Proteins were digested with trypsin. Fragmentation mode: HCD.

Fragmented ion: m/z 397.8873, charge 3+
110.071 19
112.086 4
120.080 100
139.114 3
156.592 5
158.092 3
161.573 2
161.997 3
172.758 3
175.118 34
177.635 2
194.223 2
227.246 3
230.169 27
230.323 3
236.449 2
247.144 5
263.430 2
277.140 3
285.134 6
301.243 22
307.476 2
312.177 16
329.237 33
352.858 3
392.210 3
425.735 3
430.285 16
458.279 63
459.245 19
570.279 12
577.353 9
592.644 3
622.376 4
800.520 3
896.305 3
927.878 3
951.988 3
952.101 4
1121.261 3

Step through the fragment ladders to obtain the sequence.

Converting the precursor at m/z 397.8873 (3+) to neutral mass gives 1190.640 Da.

Reading from the C-terminal end, the y series starts at water plus a proton (19.018):
y1 175.118: +156.100 = R
y2 312.177: +137.059 = H
y3 459.245: +147.068 = F
Last y -> MH+ (whole peptide): 732.40 = a gap, not read here

Reading from the N-terminal end, the b series starts at a proton (1.007):
b1 329.237: +328.230 = V with the terminal +229.16
b2 458.279: +129.042 = E

The complement of y 459.245 lies 275.13 from b 458.279: maybe F + Q; order not shown

Partial sequence: [+229.1629]-VE{275.13}FHR.

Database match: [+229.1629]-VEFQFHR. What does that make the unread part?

275.13: FQ, 275.127 by calculation
The peptide's calculated mass is 1190.640 Da.

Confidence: very likely, 90%
Assignments: {"y1": 175.118, "y2": 312.177, "y2^2": 156.592, "y3": 459.245, "b1": 329.237, "b2": 458.279, "y1-NH3": 158.092, "y4-NH3": 570.279, "a1": 301.243, "a2": 430.285, "a3": 577.353, "p-NH3^3": 392.210, "internal-FH": 285.134, "immonium H": 110.071, "immonium R-NH3": 112.086, "immonium F": 120.080, "intact tag": 230.169}